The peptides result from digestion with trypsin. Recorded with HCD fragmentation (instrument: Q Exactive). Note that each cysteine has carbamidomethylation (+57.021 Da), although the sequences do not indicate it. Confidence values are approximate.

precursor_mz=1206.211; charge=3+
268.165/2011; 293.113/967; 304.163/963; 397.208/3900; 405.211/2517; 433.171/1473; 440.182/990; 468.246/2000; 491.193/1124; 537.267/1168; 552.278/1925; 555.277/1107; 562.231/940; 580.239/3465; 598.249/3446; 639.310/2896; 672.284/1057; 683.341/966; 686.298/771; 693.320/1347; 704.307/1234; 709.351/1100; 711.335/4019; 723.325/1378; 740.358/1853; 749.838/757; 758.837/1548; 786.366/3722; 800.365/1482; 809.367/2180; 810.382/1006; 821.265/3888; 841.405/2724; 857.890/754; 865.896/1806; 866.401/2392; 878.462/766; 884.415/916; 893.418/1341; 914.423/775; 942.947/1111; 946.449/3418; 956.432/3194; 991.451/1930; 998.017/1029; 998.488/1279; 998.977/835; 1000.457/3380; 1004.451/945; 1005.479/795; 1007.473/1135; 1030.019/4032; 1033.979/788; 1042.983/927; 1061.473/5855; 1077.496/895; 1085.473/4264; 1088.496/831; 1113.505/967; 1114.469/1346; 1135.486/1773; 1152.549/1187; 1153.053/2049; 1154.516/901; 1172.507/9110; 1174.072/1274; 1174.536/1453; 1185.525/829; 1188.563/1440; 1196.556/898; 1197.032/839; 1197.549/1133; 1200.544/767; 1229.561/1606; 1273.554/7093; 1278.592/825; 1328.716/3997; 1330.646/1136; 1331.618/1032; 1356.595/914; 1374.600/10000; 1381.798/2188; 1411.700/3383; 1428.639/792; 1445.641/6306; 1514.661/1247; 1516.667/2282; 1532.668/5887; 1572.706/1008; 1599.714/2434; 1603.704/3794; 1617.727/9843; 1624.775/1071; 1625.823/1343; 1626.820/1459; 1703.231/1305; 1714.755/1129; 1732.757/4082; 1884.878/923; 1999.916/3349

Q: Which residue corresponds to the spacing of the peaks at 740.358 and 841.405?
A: The gap comes to 101.047. The residue that fits is threonine (T), residue mass 101.048.

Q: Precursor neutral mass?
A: Take the m/z, subtract 1.00728, multiply what remains by 3, and you get 3615.611 Da.

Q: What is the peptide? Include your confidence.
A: SDATTEVK[+114.0317]DPATDATPAVEASATTSEDTTSFTER (confidence 0.85)

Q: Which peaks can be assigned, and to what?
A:
ion	m/z
internal-PAV	268.17
y(2)	304.16
internal-PAVE	397.21
y(3)	405.21
internal-PAVEA	468.25
y(4)	552.28
internal-PAVEAS	555.28
y(5)	639.31
b(7)-H2O	686.30
b(7)	704.31
b(13)²⁺	723.33
y(6)	740.36
b(14)-H2O²⁺	749.84
b(14)²⁺	758.84
b(15)-H2O²⁺	800.37
b(15)²⁺	809.37
y(7)	841.41
b(16)²⁺	857.89
b(17)-H2O²⁺	884.42
b(17)²⁺	893.42
b(18)²⁺	942.95
b(8)	946.45
y(8)	956.43
y(19)-H2O²⁺	991.45
y(19)²⁺	1000.46
b(19)²⁺	1007.47
b(20)-H2O²⁺	1033.98
b(20)²⁺	1042.98
b(9)	1061.47
b(21)-H2O²⁺	1077.50
y(9)	1085.47
b(22)-NH3²⁺	1113.51
y(22)-NH3²⁺	1135.49
y(10)-H2O	1154.52
y(10)	1172.51
y(23)-H2O²⁺	1185.53
p-NH3³⁺	1200.54
b(11)	1229.56
y(11)	1273.55
y(25)²⁺	1278.59
y(12)-H2O	1356.60
y(12)	1374.60
y(13)-NH3	1428.64
b(13)	1445.64
y(14)-H2O	1514.66
b(14)	1516.67
y(14)	1532.67
b(15)-H2O	1599.71
y(15)	1603.70
b(15)	1617.73
b(16)	1714.76
y(16)	1732.76
b(18)	1884.88
y(19)	1999.92

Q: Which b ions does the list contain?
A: b7, b8, b9, b11, b13, b14, b15, b16, b17, b18, b19 and b20.